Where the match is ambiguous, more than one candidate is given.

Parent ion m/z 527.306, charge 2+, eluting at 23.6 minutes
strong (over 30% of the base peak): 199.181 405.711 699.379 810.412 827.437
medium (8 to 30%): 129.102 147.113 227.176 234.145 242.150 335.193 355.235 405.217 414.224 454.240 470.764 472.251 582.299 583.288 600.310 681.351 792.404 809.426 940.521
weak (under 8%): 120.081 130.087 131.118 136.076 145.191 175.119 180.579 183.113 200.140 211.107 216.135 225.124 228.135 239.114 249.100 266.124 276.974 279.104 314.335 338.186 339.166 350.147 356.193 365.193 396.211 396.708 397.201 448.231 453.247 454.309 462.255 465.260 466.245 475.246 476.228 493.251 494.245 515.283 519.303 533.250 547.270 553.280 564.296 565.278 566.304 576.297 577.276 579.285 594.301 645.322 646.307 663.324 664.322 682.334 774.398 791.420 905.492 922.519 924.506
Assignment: LLQVQHTSK
How sure: 99%
Chemical formula: C46H80N14O14; Theoretical neutral mass: 1052.5978 Da; Explained intensity: 80%; Bonds covered: 8 of 8; Termini: one end was not made by the enzyme
Fragment ions: 147.113 is y1; 234.145 is y2; 335.193 is y3; 472.251 is y4; 600.310 is y5; 699.379 is y6; 827.437 is y7; 414.224 is y7++; 940.521 is y8; 470.764 is y8++; 227.176 is b2; 355.235 is b3; 129.102 is y1-H2O; 130.087 is y1-NH3; 216.135 is y2-H2O; 454.240 is y4-H2O; 582.299 is y5-H2O; 583.288 is y5-NH3; 809.426 is y7-H2O; 810.412 is y7-NH3; 405.217 is y7-H2O++; 405.711 is y7-NH3++; 922.519 is y8-H2O; 462.255 is y8-NH3++; 199.181 is a2; 200.140 is internal QV-CO; 228.135 is internal QV; 239.114 is internal HT; 242.150 is internal LQ; 266.124 is internal QH; 356.193 is internal QVQ; 365.193 is internal VQH; 466.245 is internal VQHT; 493.251 is internal QVQH

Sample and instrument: Enzymatic digestion was performed using trypsin. Data were collected on Q Exactive HF.